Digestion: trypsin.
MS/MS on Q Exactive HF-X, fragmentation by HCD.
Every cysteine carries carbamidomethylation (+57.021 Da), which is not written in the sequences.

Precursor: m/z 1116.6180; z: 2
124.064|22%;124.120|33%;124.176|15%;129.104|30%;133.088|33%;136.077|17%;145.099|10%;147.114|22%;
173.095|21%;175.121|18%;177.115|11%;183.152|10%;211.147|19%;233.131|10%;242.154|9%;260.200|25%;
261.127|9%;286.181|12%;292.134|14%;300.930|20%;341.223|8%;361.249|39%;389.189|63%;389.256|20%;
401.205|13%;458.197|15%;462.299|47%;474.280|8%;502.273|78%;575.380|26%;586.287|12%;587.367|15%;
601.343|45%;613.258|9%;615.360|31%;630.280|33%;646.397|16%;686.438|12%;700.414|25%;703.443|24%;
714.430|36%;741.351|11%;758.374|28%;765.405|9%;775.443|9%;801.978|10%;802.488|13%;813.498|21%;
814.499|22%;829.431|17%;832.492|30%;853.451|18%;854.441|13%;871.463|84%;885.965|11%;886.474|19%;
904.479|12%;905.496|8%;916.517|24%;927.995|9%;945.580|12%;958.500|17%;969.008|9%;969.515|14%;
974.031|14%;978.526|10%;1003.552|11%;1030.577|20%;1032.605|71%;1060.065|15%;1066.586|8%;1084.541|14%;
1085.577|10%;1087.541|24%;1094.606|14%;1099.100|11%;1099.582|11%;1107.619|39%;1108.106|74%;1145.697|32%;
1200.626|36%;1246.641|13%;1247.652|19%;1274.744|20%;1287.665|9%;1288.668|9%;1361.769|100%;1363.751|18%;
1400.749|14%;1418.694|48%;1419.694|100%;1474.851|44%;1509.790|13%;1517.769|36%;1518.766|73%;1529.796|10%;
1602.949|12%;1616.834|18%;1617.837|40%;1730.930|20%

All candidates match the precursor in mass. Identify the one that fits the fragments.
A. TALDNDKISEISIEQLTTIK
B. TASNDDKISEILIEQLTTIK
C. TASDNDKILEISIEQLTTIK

Candidate A, TALDNDKISEISIEQLTTIK. Looking at matched b and y ions, we get 31 for A, 14 for B and 20 for C.

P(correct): 0.99
Peak labels: y(1)-18 = 129.104 | a(2) = 145.099 | y(1) = 147.114 | b(2) = 173.095 | internal QL = 242.154 | y(2) = 260.200 | b(3) = 286.181 | y(3) = 361.249 | b(4) = 401.205 | internal LDND = 458.197 | y(4) = 462.299 | y(5) = 575.380 | b(6)-17 = 613.258 | b(6) = 630.280 | y(6) = 703.443 | b(7)-17 = 741.351 | b(7) = 758.374 | b(14)^2+ = 765.405 | y(14)^2+ = 801.978 | b(15)^2+ = 829.431 | y(7) = 832.492 | b(8)-18 = 853.451 | b(8)-17 = 854.441 | b(8) = 871.463 | b(16)^2+ = 885.965 | b(16)^2+ iso1 = 886.474 | y(16)^2+ = 916.517 | b(17)-17^2+ = 927.995 | y(8) = 945.580 | b(9) = 958.500 | y(17)^2+ = 974.031 | y(18)^2+ = 1030.577 | y(9) = 1032.605 | b(10) = 1087.541 | p-18^2+ = 1107.619 | p-17^2+ = 1108.106 | y(10) = 1145.697 | b(11) = 1200.626 | y(11) = 1274.744 | b(12) = 1287.665 | b(12) iso1 = 1288.668 | y(12) = 1361.769 | b(13) = 1400.749 | y(13) = 1474.851 | b(14) = 1529.796 | y(14) = 1602.949
Further peaks fit a co-eluting peptide: IPYQLVVGDNEVEEASVTIR (2+, m/z 1116.10): y(1) = 175.121 | b(2) = 211.147 | y(3) = 389.256 | b(4) = 502.273 | b(5) = 615.360 | y(6) = 646.397 | b(6) = 714.430 | y(7) = 775.443 | b(7) = 813.498 | y(8) = 904.479 | y(9) = 1003.552 | y(11) = 1246.641 | y(13) = 1418.694 | y(14) = 1517.769 | y(15) = 1616.834